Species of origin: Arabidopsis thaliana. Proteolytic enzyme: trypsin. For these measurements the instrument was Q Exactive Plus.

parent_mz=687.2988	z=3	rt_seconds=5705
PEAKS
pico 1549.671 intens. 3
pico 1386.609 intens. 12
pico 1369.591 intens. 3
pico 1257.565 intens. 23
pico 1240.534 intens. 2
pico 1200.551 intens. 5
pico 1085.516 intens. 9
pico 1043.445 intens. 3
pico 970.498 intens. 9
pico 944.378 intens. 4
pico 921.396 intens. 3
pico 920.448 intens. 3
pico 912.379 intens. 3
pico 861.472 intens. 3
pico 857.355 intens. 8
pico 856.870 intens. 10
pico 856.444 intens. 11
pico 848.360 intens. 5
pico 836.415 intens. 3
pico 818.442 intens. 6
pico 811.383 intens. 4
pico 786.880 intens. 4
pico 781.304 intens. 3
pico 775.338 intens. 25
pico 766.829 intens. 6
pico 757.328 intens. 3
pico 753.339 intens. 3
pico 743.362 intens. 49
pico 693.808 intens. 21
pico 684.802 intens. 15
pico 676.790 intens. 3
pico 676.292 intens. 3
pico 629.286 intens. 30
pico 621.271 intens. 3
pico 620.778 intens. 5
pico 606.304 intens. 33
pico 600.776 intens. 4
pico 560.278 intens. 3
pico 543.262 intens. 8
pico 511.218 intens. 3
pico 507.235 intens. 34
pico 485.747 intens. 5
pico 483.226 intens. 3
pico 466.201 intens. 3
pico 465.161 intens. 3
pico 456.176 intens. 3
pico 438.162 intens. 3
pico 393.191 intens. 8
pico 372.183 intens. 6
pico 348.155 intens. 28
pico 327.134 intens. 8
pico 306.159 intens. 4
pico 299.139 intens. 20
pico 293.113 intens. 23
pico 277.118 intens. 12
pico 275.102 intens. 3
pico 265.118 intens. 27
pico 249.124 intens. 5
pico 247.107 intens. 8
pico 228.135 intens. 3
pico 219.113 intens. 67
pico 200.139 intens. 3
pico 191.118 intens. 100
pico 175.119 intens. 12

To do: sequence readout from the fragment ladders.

The neutral mass is 2058.875 Da for the 3+ precursor at m/z 687.2988.

y series | from C-terminus | start H2O + H+ (19.018):
y1 175.119: +156.101 = R
y2 306.159: +131.040 = M
y3 393.191: +87.032 = S
y4 507.235: +114.044 = N
y5 606.304: +99.069 = V
y6 743.362: +137.058 = H
y7 856.444: +113.082 = L/I
y8 970.498: +114.054 = N
y9 1085.516: +115.018 = D
y10 1200.551: +115.035 = D
y11 1257.565: +57.014 = G
y12 1386.609: +129.044 = E
y13 1549.671: +163.062 = Y
From the last y ion up to MH+: 510.21 = unidentified residues

From a start of one proton (1.007), the b ions read from the N-terminal end:
b2 219.113: +218.106 = possibly A + F
b3 348.155: +129.042 = E
b4 511.218: +163.063 = Y

Partial sequence: [gap 218.106]EYYEGDDNLHVNSMR. L stands for leucine or isoleucine, which have the same mass.

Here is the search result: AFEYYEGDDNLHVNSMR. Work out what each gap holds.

Gap 218.106 -> AF (218.106)
Calculated mass 2058.874 Da; observed 2058.875 Da.

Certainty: confident
Ions assigned: 175.12 = y1+ | 191.12 = a2+ | 200.14 = internal NL-CO | 219.11 = b2+ | 228.14 = internal NL | 249.12 = internal FE-CO | 265.12 = internal EY-CO | 275.10 = internal EY-H2O | 277.12 = internal FE | 293.11 = internal EY | 299.14 = internal YY-CO | 306.16 = y2+ | 327.13 = internal YY | 348.16 = b3+ | 372.18 = y6++ | 393.19 = y3+ | 456.18 = internal EYY | 465.16 = internal YEGD | 483.23 = a4+ | 485.75 = y8++ | 507.24 = y4+ | 511.22 = b4+ | 543.26 = y9++ | 600.78 = y10++ | 606.30 = y5+ | 620.78 = y11-NH3++ | 629.29 = y11++ | 684.80 = y12-H2O++ | 693.81 = y12++ | 743.36 = y6+ | 766.83 = y13-NH3++ | 775.34 = y13++ | 848.36 = y14-NH3++ | 856.44 = y7+ | 856.87 = y14++ | 912.38 = y15-H2O++ | 921.40 = y15++ | 970.50 = y8+ | 1085.52 = y9+ | 1200.55 = y10+ | 1240.53 = y11-NH3+ | 1257.57 = y11+ | 1369.59 = y12-NH3+ | 1386.61 = y12+ | 1549.67 = y13+